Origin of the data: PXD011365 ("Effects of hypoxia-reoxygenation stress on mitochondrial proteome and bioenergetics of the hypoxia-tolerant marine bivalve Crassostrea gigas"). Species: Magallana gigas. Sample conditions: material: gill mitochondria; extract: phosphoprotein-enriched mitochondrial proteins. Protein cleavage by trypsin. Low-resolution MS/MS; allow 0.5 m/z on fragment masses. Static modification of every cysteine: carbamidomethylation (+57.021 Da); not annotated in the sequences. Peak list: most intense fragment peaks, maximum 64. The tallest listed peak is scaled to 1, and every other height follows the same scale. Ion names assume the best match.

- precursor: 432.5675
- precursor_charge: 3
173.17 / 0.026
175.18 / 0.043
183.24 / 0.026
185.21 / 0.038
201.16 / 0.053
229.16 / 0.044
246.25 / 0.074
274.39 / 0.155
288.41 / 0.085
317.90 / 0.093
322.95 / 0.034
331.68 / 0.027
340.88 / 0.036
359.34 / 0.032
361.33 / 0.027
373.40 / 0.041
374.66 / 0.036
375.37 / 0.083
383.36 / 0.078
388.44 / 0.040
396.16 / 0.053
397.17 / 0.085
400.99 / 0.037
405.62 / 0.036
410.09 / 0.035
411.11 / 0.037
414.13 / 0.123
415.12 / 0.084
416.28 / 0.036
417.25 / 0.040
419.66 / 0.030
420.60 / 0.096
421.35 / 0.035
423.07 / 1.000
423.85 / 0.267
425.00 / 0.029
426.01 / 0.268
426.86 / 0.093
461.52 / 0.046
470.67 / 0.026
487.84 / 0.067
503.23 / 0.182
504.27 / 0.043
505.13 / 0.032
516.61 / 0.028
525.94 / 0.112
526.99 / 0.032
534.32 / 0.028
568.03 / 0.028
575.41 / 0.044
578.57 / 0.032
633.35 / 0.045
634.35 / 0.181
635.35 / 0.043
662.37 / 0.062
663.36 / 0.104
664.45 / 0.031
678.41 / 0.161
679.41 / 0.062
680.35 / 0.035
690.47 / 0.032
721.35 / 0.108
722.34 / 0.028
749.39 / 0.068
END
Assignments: 175.18: y1 +R, 246.25: y2 +A, 375.37: y3 +E, 503.23: y4 +Q, 634.35: y5 +M, 317.90: y5²⁺, 721.35: y6 +S, 575.41: b5, 288.41: b5²⁺, 662.37: b6 +S, 397.17: b7²⁺ +M, 525.94: b9²⁺ +QE, 504.27: y4+i, 635.35: y5+i, 722.34: y6+i
Peptide call: HKVPISMQEAR, very strong, 99%
Modifications: none | Formula: C55H94N18O16S | Calculated monoisotopic mass: 1294.6816 Da | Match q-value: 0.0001 | Neutral mass: 1294.681 Da